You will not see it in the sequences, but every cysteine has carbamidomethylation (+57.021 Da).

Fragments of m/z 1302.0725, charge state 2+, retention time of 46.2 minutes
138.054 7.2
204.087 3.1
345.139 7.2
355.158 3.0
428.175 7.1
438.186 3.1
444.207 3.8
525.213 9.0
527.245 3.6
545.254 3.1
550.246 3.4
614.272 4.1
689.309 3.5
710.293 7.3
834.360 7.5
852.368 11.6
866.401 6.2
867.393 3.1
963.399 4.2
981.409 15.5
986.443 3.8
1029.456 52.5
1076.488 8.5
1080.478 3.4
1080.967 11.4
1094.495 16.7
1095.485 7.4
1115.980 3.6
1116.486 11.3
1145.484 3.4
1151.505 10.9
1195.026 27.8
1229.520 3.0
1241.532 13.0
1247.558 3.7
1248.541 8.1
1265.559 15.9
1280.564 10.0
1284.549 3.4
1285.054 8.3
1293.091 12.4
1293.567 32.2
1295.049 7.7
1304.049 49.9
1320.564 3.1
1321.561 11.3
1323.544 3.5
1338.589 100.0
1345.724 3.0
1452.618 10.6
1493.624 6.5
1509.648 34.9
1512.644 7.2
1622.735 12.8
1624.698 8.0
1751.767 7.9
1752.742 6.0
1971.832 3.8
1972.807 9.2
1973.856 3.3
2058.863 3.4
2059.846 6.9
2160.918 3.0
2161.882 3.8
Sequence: VDSAATSGYEIGNPPDYRGQSCMK - firm
Modifications: only the fixed ones
Elemental formula: C108H167N31O40S2
Theoretical neutral mass: 2602.1428 Da
Precursor mass error: -4.7 ppm
Matched intensity: 69%
Bonds covered: 17 of 23
Source protein: Low molecular weight phosphotyrosine protein phosphatase (ACP1, P24666)
Taxon: Homo sapiens
Neutral mass: 2602.130 Da
Order not fixed by the main ion series: V1-D2, S3-A4, P15-D16, G19-Q20, C22-K24
Assignments: 345.139 [internal DSAA]; 355.158 [b4-H2O]; 438.186 [y3]; 444.207 [b5]; 525.213 [y4]; 527.245 [b6-H2O]; 545.254 [b6]; 614.272 [b7-H2O]; 689.309 [b8]; 710.293 [y6]; 834.360 [b9-H2O]; 852.368 [b9]; 866.401 [y7]; 867.393 [y15-H2O^2]; 963.399 [b10-H2O]; 981.409 [b10]; 986.443 [y17^2]; 1029.456 [y8]; 1076.488 [b11-H2O]; 1080.478 [y19^2]; 1094.495 [b11]; 1115.980 [y20^2]; 1151.505 [b12]; 1195.026 [y22^2]; 1241.532 [y10]; 1247.558 [b13-H2O]; 1248.541 [b13-NH3]; 1265.559 [b13]; 1293.567 [parent-NH3^2]; 1320.564 [y11-H2O]; 1321.561 [y11-NH3]; 1338.589 [y11]; 1452.618 [y12]; 1509.648 [y13]; 1622.735 [y14]; 1751.767 [y15]

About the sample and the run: Organism of origin: Homo sapiens. Sample details: extract: whole proteome; method: triplex SILAC (light/medium/heavy), basic reversed-phase fractionation, Q Exactive; silac mix: light lenalidomide 1 uM, medium lenalidomide 10 uM, heavy DMSO; fraction: 21. The protease used was trypsin. For these spectra the fragmentation method was HCD.